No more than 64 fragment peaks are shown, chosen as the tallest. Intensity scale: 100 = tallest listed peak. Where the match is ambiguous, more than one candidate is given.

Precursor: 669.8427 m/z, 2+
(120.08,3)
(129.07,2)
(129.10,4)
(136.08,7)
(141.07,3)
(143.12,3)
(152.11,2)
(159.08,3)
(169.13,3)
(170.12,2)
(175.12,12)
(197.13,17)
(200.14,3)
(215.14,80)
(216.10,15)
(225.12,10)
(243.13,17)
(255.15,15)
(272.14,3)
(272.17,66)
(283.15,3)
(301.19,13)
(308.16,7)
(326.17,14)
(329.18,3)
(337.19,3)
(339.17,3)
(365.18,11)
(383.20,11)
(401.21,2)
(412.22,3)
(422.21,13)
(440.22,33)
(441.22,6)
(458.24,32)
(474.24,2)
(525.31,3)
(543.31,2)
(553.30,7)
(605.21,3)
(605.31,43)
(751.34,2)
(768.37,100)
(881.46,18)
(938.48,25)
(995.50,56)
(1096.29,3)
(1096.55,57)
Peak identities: Imm-F 120.08, Imm-Y 136.08, int(TG-H2O) 141.07, int(TG) 159.08, y1 175.12, a2 215.14, int(TGG) 216.10, b2-H2O 225.12, b2 243.13, y2-NH3 255.15, y2 272.17, b3-H2O 326.17, int(LTGG) 329.18, b4-H2O 383.20, y3 401.21, b5-H2O 440.22, y4-NH3 441.22, y4 458.24, b6-H2O 553.30, y5 605.31, y6-NH3 751.34, y6 768.37, y7 881.46, y9 995.50, y10 1096.55
Best hit: ELTGGIYFGEPR (prob. 0.99)
Modified residues: none
Formula: C61H91N15O19
Monoisotopic mass: 1337.6616 Da
Matched intensity: 82%
Bond coverage: 9 of 11
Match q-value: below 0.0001

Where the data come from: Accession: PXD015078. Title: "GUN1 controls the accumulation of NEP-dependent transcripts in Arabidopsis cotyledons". Sample source (organism): Arabidopsis thaliana. The sample: strain: Col-0; genotype: wild type; material: seedlings (cotyledons); treatment: lincomycin; time: 6 days after sowing; extract: soluble protein fraction. Digestion enzyme: trypsin. The instrument was Q Exactive.